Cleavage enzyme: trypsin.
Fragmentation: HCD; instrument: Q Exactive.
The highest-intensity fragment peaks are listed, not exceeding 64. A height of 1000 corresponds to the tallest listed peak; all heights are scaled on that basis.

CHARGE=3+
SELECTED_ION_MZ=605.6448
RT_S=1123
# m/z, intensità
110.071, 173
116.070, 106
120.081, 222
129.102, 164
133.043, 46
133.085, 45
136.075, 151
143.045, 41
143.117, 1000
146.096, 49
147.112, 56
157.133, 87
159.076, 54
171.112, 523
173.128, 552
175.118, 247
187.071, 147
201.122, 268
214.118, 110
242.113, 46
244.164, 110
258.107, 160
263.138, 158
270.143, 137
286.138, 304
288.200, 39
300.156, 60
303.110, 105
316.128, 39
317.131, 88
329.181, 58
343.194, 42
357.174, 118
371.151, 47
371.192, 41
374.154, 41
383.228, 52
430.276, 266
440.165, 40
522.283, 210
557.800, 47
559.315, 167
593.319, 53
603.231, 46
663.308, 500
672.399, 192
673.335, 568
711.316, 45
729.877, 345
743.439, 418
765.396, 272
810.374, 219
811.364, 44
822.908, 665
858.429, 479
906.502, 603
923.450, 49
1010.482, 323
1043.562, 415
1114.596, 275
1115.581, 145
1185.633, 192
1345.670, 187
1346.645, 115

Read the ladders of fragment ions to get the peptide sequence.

From precursor m/z 605.6448 and charge 3+, the neutral mass comes to 1813.913 Da.

Here is the y series, read from the C-terminus and starting from water plus a proton (19.018):
y1 175.118: +156.100 = R
y2 288.200: +113.082 = L/I
y4 430.276: +142.076 = a mass that would fit A + A
y5 559.315: +129.039 = E
y6 672.399: +113.084 = L/I
y7 743.439: +71.040 = A
y8 906.502: +163.063 = Y
y9 1043.562: +137.060 = H
y10 1114.596: +71.034 = A
y11 1185.633: +71.037 = A
y12 1345.670: +160.037 = C(+57.02)
MH+ - last y ion: 469.25 = a stretch of undetermined residues

The b ladder begins at 1.007 (a proton) and is read from the N-terminus:
b2 171.112: +170.105 = a gap that fits A + V, or G + L/I (order open)
b3 286.138: +115.026 = D
b4 357.174: +71.036 = A

Between the cleavages of b 357.174 and y 1345.670, by the precursor mass: 113.08 = L/I

Sequence with mass gaps: [gap 170.105]DALC(+57.02)AAHYALE[gap 142.076]LR. L stands for leucine or isoleucine, which have the same mass.

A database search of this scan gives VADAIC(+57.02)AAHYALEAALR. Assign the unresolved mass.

Gap 170.105 -> VA (170.106)
Gap 142.076 -> AA (142.074)
Whole peptide: calculated 1813.915 Da, measured 1813.913.

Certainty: almost certain, 99%
Ion assignments: 175.118 = y1 +R, 288.200 = y2 +L, 430.276 = y4 +AA, 559.315 = y5 +E, 672.399 = y6 +L, 743.439 = y7 +A, 906.502 = y8 +Y, 1043.562 = y9 +H, 522.283 = y9 2+, 1114.596 = y10 +A, 557.800 = y10 2+, 1185.633 = y11 +A, 593.319 = y11 2+, 1345.670 = y12 +C(+57.02), 673.335 = y12 2+, 729.877 = y13 2+ +I, 765.396 = y14 2+ +A, 822.908 = y15 2+ +D, 858.429 = y16 2+ +A, 171.112 = b2 +VA, 286.138 = b3 +D, 357.174 = b4 +A, 143.117 = a2, 329.181 = a4, 159.076 = internal-AD-CO, 187.071 = internal-AD, 258.107 = internal-ADA, 300.156 = internal-DAI, 303.110 = internal-C(+57.02)AA, 371.192 = internal-ADAI, 110.071 = imm H, 133.043 = imm C(cam), 136.075 = imm Y